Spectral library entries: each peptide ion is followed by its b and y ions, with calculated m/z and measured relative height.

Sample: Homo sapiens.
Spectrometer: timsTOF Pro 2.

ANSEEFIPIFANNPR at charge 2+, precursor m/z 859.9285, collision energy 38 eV
273.119 54 b3
402.162 12 b4
531.205 35 b5
571.295 49 y5
678.273 100 b6
718.363 38 y6
791.357 26 b7
831.447 30 y7
888.410 16 b8
928.500 95 y8
1001.494 23 b9
1041.584 16 y9
1188.652 10 y10
1317.695 33 y11
1446.738 17 y12

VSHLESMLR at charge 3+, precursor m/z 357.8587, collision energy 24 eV
288.203 56 y2
318.163 16 y5^2
324.167 23 b3
419.243 25 y3
437.251 29 b4
443.234 24 y7^2
486.750 21 y8^2
506.276 85 y4
566.293 27 b5
635.318 46 y5
748.402 100 y6
885.461 31 y7

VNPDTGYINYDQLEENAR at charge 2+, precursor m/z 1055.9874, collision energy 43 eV
489.242 67 y4
527.246 76 b5
618.284 59 y5
731.368 100 y6
747.331 75 b7
859.427 57 y7
860.415 11 b8
974.454 69 y8
974.458 89 b9
1137.517 89 y9
1137.521 27 b10
1251.560 58 y10
1252.548 59 b11
1364.644 34 y11